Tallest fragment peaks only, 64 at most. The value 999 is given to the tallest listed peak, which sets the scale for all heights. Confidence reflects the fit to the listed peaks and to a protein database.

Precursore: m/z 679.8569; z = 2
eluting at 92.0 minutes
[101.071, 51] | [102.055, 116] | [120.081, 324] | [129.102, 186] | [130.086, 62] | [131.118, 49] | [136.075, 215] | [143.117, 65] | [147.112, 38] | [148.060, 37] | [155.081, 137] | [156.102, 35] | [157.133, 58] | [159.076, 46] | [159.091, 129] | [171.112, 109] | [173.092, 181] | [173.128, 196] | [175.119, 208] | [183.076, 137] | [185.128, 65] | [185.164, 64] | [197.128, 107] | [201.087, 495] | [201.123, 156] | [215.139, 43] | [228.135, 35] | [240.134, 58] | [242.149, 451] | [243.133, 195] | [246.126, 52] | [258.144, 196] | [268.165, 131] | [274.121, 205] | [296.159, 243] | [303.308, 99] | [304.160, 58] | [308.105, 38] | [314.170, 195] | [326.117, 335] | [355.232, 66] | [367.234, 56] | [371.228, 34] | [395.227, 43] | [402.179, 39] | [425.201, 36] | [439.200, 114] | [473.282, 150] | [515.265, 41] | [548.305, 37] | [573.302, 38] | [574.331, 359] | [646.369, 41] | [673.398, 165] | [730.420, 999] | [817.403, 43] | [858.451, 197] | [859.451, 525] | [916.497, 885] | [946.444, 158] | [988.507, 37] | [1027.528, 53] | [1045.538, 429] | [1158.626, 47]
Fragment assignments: 175.119 y(1) +R, 473.282 y(5), 574.331 y(6) +T, 673.398 y(7) +V, 730.420 y(8) +G, 916.497 y(9) +W, 1045.538 y(10) +E, 1158.626 y(11) +L, 201.087 b(2) +EA, 314.170 b(3) +L, 1027.528 y(10)-H2O, 183.076 b(2)-H2O, 296.159 b(3)-H2O, 425.201 b(4)-H2O, 102.055 a(1), 173.092 a(2), 143.117 int GL-CO, 157.133 int AL-CO, 159.076 int TG, 171.112 int GL, 173.128 int VT-CO, 185.128 int AL, 201.123 int VT, 215.139 int LE-CO, 240.134 int GVT-H2O, 242.149 int AGL, 243.133 int LE, 258.144 int GVT, 159.091 W immonium
Rank 1: EALEWGVTGAGLR
Certainty: 0.99
Elemental formula: C60H95N17O19
Monoisotopic mass: 1357.6990 Da
Error: +0.2 ppm
Neutral mass: 1357.699 Da

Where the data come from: The digesting enzyme was trypsin. MS used: Q Exactive HF.